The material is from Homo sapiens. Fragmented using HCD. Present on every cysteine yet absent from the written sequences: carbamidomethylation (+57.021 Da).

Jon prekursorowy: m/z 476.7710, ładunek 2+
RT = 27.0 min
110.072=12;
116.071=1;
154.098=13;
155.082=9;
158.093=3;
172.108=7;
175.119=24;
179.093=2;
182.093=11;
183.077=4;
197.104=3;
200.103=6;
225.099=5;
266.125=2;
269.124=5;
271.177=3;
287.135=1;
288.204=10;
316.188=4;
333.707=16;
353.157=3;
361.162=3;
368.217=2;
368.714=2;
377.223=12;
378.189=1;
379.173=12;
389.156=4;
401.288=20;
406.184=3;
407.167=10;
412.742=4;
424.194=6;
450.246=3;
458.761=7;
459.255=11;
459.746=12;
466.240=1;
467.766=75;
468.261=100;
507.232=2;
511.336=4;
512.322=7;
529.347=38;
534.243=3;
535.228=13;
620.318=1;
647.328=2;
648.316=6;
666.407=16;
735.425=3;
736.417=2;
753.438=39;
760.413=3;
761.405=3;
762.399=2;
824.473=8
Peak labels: y1 +R at 175.119, y2 +L at 288.204, y3 +L at 401.288, y4 +Q at 529.347, y5 +H at 666.407, y5(2+) at 333.707, y6 +S at 753.438, y6(2+) at 377.223, y7 +A at 824.473, y7(2+) at 412.742, b2 +QA at 200.103, b3 +S at 287.135, b4 +H at 424.194, y1-NH3 at 158.093, y2-NH3 at 271.177, y4-H2O at 511.336, y4-NH3 at 512.322, y6-H2O at 735.425, y6-NH3 at 736.417, y6-H2O(2+) at 368.217, b2-H2O at 182.093, b2-NH3 at 183.077, b3-H2O at 269.124, b4-H2O at 406.184, b4-NH3 at 407.167, b5-H2O at 534.243, b5-NH3 at 535.228, b6-H2O at 647.328, b6-NH3 at 648.316, b7-H2O at 760.413, a2 at 172.108, parent-H2O(2+) at 467.766, parent-NH3(2+) at 468.261, int(SH-CO) at 197.104, int(SH) at 225.099, int(HQ) at 266.125, int(SHQ) at 353.157, int(SHQL) at 466.240, imm. H at 110.072
What it could be:
1. QASHQLLR, 99%
PTMs: none
Chemical formula: C40H69N15O12
Precursor error: +2.6 ppm
Cleavages seen: 7 of 7
Measured neutral mass: 951.527 Da
Residues whose order the peaks leave open: none